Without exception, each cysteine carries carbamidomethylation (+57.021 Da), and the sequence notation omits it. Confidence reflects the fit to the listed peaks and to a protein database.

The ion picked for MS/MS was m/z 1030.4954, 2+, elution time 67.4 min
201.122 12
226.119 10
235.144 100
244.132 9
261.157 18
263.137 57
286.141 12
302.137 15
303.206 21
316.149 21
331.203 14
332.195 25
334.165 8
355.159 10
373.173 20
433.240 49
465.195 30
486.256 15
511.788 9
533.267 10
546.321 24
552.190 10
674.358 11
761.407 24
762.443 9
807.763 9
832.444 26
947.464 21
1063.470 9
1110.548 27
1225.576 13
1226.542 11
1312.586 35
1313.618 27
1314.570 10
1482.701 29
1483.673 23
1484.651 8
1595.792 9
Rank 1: YVSDLGLSDYDASQLTANK
Conf.: almost certain
Other contenders: none
Modified residues: none
Elemental formula: C89H138N22O34
Precursor error: +0.8 ppm
Matched intensity: 69%
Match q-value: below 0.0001
Taxon: Streptococcus pneumoniae
Measured neutral mass: 2058.976 Da
What each peak is: 235.14: a2; 263.14: b2; 433.24: y4; 1312.59: y12; 465.20: b4; 1482.70: y14; 1110.55: y10; 832.44: y8; 332.20: y3; 546.32: y5; 761.41: y7; 316.15: internal SDL; 947.46: y9; 373.17: internal SDLG; 261.16: y2; 1225.58: y11; 201.12: internal LS; 244.13: y2-NH3; 1595.79: y15

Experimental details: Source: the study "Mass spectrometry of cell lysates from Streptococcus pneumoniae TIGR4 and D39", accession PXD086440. The study covers Streptococcus pneumoniae TIGR4 and Streptococcus pneumoniae D39. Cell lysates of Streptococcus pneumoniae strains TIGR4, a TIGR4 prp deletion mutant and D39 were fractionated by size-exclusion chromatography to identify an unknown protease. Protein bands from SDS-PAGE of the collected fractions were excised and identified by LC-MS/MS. The peptides result from digestion with trypsin. Which instrument? Q Exactive HF.